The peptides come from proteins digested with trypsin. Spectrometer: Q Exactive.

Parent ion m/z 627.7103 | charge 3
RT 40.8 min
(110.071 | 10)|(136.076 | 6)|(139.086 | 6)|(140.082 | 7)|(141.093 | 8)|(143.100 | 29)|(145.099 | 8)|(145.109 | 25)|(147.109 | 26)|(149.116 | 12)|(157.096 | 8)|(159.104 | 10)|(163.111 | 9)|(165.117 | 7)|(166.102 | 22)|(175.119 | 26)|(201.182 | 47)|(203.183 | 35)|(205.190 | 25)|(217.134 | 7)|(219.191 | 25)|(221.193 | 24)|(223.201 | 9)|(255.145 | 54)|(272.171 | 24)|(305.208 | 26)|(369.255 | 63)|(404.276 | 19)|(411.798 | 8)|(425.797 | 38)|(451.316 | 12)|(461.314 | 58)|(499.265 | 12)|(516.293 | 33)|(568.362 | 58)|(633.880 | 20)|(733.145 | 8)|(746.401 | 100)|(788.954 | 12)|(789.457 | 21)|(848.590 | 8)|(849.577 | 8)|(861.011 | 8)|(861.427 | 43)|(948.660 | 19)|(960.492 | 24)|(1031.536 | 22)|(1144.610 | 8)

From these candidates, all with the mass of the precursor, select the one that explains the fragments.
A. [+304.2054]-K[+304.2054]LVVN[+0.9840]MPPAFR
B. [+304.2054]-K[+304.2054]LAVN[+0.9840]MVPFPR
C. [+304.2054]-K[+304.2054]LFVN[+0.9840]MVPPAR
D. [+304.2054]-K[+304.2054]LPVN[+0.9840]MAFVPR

Choice B ([+304.2054]-K[+304.2054]LAVN[+0.9840]MVPFPR).

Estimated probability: 99%
Labelled peaks:
ion	m/z
y1	175.12
y2-NH3	255.15
y2	272.17
intact tag	305.21
b1++	369.26
b2++	425.80
b3++	461.31
y4-NH3	499.27
y4	516.29
b5++	568.36
b6++	633.88
y6	746.40
y7	861.43
y8	960.49
y9	1031.54
y10	1144.61